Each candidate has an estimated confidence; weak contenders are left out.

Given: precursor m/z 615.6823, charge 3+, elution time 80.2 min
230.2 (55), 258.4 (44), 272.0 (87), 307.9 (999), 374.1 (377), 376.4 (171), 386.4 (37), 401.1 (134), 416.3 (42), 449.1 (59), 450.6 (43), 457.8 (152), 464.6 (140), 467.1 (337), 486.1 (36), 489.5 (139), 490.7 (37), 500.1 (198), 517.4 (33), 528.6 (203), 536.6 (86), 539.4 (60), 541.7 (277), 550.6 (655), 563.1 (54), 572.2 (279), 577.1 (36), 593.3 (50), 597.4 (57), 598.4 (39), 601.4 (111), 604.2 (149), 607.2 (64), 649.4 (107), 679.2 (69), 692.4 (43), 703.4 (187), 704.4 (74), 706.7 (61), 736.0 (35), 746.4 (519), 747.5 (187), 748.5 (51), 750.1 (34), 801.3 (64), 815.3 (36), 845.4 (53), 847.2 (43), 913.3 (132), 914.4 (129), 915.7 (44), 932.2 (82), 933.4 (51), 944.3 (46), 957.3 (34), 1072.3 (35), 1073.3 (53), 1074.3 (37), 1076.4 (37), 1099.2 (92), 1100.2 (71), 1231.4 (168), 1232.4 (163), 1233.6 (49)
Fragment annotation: 307.9 b3(2+), 374.1 y4(2+), 376.4 y1, 464.6 b6(2+), 489.5 y2, 500.1 b7(2+), 541.7 b8-H2O(2+) or b8-NH3(2+), 550.6 b8(2+), 649.4 y3, 746.4 y4, 747.5 y4 13C, 1231.4 y9, 1232.4 y9 13C
Possible sequences: {"[TMT6plex]-RLDPSEATPC[Carbamidomethyl]IK[TMT6plex]": 0.99}
Mods: a TMT 6/10/11-plex tag on the N-terminus, carbamidomethylation on C10 and a TMT 6/10/11-plex tag on K12; Mass error: +1.0 ppm; Matched intensity: 51%; Backbone bonds with an ion: 7 of 11; Measured neutral mass: 1844.025 Da; Stretches of unproven order: R1-D3, P4-E6

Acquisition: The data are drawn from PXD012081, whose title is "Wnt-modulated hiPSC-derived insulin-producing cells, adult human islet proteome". Derived from Homo sapiens. Enzyme: trypsin. Mass spectrometer: Orbitrap Fusion. Fragmentation method: CID. Low-resolution MS/MS; allow 0.5 m/z on fragment masses.